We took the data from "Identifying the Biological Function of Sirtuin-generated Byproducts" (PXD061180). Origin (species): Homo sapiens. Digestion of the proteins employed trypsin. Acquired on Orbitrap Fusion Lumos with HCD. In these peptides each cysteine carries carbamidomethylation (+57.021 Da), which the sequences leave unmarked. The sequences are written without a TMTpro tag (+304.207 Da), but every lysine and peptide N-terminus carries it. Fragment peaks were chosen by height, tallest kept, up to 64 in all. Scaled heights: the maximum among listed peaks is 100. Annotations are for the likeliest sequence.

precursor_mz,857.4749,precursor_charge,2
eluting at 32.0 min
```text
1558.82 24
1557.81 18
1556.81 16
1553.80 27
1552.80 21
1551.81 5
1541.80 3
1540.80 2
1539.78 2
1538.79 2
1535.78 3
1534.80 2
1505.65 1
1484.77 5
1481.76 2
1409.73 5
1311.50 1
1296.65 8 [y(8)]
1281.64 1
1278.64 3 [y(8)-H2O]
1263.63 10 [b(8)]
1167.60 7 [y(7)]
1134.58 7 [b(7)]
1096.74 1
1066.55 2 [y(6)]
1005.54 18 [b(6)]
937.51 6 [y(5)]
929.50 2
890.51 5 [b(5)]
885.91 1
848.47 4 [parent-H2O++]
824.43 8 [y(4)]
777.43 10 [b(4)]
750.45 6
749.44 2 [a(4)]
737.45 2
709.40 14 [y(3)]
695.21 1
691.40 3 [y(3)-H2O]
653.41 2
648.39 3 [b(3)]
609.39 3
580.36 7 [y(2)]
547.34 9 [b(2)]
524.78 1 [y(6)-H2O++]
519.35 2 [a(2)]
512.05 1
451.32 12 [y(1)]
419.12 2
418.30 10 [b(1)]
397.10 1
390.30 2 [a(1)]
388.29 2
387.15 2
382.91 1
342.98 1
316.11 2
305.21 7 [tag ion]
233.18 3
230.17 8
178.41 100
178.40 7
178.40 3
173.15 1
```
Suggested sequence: LETELDEEK
Estimated probability: 99%
Modifications: only the fixed ones | Calculated monoisotopic mass: 1712.9329 Da | Intensity explained: 35% | Backbone bonds with an ion: 8 of 8 | Neutral mass: 1712.935 Da | Stretches of unproven order: none